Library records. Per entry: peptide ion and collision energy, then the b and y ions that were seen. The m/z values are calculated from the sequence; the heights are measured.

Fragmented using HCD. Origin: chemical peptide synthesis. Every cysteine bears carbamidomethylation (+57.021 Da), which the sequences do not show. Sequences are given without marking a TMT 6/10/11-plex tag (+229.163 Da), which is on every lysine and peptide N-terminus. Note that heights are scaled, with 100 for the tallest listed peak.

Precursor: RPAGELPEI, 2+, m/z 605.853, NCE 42
132.10	5	y1
261.14	6	y2
306.19	6	b4²⁺
358.20	29	y3
370.72	100	b5²⁺
386.27	25	b1
427.26	20	b6²⁺
471.28	2	y4
475.78	24	b7²⁺
540.31	15	b8²⁺
554.36	2	b3
611.38	8	b4
740.43	77	b5
853.51	16	b6
1079.60	2	b8

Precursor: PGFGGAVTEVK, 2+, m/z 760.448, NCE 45
327.22	6	b1
376.28	100	y1
384.24	64	b2
475.34	51	y2
531.31	38	b3
588.33	30	b4
604.39	21	y3
645.36	62	b5
705.43	34	y4
716.39	90	b6
804.50	13	y5
815.46	35	b7
875.54	4	y6
916.51	23	b8
932.56	5	y7
989.58	12	y8
1045.55	30	b9
1144.62	5	b10
1193.67	4	y10

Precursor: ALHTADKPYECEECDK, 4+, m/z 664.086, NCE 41
276.18	42	b3²⁺
301.21	47	b1
326.17	3	y3²⁺
326.70	27	b4²⁺
362.22	4	b5²⁺
376.28	86	y1
399.24	23	b7³⁺
414.29	100	b2
419.73	22	b6²⁺
431.60	7	b8³⁺
485.95	3	b9³⁺
491.30	54	y2
528.96	5	b10³⁺
551.35	30	b3
582.31	2	b11³⁺
598.36	45	b7²⁺
646.89	3	b8²⁺
651.33	53	y3
723.44	4	b5
728.42	7	b9²⁺
780.38	23	y4
792.94	10	b10²⁺
838.46	31	b6
872.96	3	b11²⁺
908.44	4	y10²⁺
909.42	10	y5
937.48	2	b12²⁺
1069.45	6	y6
1198.49	2	y7
1361.56	1	y8
1458.61	2	y9

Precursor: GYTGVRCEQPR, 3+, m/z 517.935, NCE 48
175.12	81	y1
272.17	70	y2
287.19	44	b1
400.23	38	y3
423.21	3	y6²⁺
432.25	28	b6²⁺
450.26	63	b2
501.25	7	y8²⁺
529.27	26	y4
551.30	42	b3
551.77	8	y9²⁺
576.79	32	b8²⁺
608.32	100	b4
633.31	5	y10²⁺
640.82	11	b9²⁺
689.30	58	y5
707.39	16	b5
863.49	2	b6